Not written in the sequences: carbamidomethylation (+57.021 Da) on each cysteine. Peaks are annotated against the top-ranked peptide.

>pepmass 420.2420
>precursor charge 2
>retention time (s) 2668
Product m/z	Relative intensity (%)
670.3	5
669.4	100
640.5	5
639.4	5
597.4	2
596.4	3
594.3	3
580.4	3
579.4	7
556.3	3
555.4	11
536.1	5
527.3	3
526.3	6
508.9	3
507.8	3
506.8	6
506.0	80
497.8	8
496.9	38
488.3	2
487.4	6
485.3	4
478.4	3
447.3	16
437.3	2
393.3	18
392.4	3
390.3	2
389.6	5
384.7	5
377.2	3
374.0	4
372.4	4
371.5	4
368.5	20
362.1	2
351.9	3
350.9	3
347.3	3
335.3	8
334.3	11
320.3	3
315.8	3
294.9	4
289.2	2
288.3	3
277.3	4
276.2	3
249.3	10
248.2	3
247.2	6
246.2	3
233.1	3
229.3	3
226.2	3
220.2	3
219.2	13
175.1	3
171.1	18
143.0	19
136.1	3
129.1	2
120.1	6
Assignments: y1+ 175.1; y2+ 246.2; y3+ 393.3; y4+ 506.0; y5+ 669.4; b2+ 171.1; b3+ 334.3; b4+ 447.3; b5+ 594.3; a2+ 143.0; immonium F 120.1; immonium Y 136.1; y5+ M+1 670.3
Candidate: AVYIFAR
P(correct): 99%
Modified residues: none
Calculated mass: 838.4701 Da
Cleavages seen: 5 of 6
Observed mass: 838.469 Da

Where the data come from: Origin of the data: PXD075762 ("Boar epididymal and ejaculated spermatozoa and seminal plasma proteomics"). The sample originates from Sus scrofa domesticus. Sample details: strain: Pietrain; material: epididymal spermatozoa; health: mature fertile; fraction: gel band 14; extract: SDS extraction, SDS-PAGE in-gel tryptic digest. Digest: trypsin. The mass spectrometer used was LTQ Orbitrap Velos, with CID as the fragmentation method. Expect fragment mass errors of up to 0.5 m/z.